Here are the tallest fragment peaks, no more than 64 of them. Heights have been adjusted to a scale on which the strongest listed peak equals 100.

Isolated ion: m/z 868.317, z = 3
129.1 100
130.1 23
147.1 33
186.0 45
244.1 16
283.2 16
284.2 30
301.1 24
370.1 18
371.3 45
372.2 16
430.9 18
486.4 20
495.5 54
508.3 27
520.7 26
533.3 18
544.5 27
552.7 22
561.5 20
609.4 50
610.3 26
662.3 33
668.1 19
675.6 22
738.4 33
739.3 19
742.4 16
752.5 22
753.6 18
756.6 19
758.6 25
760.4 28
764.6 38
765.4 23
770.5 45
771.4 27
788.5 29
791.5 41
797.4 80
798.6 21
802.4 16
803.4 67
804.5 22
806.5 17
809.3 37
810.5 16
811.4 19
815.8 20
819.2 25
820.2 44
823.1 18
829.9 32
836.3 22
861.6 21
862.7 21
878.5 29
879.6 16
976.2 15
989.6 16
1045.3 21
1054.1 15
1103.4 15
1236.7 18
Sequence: GKDS[+79.9663]YETS[+79.9663]QLDDQS[+79.9663]AETHSHK, 75%; GKDS[+79.9663]YET[+79.9663]SQLDDQS[+79.9663]AETHSHK, 20%
The fragments leave the site open.
Taxon: Homo sapiens
Peak labels (best match): 147.1 y1, 284.2 y2, 371.3 y3, 508.3 y4, 609.4 y5, 738.4 y6, 809.3 y7, 668.1 y11^2, 788.5 y13^2, 301.1 b3, 760.4 b6, 129.1 y1-H2O, 878.5 y8-H3PO4, 561.5 y10-H3PO4^2, 675.6 y12-H3PO4^2, 823.1 y14-H3PO4^2, 283.2 b3-H2O, 533.3 b5-H3PO4, 662.3 b6-H3PO4, 370.1 b4-H3PO4 or y6^2, 372.2 y3 13C, 739.3 y6 13C, 810.5 y7 13C, 879.6 y8-H3PO4 13C

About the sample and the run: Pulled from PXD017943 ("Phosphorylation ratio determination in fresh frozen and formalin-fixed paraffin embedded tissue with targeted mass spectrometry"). Organism(s): Homo sapiens. Experimental condition: material: fresh frozen brain tissue; clinical group: normal brain. Data acquired on Orbitrap Fusion Lumos. Fragment masses are of low resolution, good to about 0.5 m/z.